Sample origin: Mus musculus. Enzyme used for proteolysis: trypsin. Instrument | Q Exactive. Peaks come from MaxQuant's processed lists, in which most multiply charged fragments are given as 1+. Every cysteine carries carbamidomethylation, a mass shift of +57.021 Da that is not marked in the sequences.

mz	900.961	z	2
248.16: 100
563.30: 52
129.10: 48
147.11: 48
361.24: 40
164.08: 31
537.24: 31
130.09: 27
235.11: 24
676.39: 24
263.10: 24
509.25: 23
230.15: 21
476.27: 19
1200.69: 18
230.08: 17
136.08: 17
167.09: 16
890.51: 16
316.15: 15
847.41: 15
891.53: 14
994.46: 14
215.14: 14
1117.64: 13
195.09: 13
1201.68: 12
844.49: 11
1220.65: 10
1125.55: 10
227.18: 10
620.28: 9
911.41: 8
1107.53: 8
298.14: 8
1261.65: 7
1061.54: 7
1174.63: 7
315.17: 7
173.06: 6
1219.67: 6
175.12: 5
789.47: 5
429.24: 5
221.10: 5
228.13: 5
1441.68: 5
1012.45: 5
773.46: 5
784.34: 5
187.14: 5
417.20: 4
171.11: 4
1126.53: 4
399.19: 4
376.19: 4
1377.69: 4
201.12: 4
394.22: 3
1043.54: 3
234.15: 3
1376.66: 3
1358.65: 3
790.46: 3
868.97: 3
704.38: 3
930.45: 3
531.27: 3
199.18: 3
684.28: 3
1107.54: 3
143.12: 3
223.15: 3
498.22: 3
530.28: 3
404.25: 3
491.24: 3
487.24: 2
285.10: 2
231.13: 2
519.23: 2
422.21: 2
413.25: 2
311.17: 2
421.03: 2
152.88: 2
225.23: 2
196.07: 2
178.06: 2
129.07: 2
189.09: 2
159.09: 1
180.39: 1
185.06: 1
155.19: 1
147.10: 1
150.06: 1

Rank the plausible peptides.
N[Deamidated]GGLGHM[Oxidation]NITLLSDITK (secure, 99%)

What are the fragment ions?
y2+ (248.16), y5+ (563.30), y1-H2O+ (129.10), y1+ (147.11), y3+ (361.24), b6+ (537.24), y1-NH3+ (130.09), y6+ (676.39), a6+ (509.25), y2-H2O+ (230.15), y4+ (476.27), y11-CH4SO+ (1200.69), b3+ (230.08), int(GH-CO) (167.09), y8+ (890.51), int(LSD) (316.15), b9-CH4SO+ (847.41), int(IT) (215.14), y10+ (1117.64), int(GH) (195.09), int(LL) (227.18), b7-CH4SO+ (620.28), b9+ (911.41), b11-H2O+ (1107.53), int(LSD-H2O) (298.14), b13-CH4SO+ (1261.65), b11-CH4SO+ (1061.54), b2+ (173.06), y7+ (789.47), int(LLSD) (429.24), int(NI) (228.13), b10+ (1012.45), int(IT-CO) (187.14), int(SDIT) (417.20), int(GL) (171.11), int(LS) (201.12), parent-CH4SO++ (868.97), int(LL-CO) (199.18), b7+ (684.28), int(GL-CO) (143.12), int(HM[Oxidation]) (285.10), y2-NH3+ (231.13), b6-H2O+ (519.23)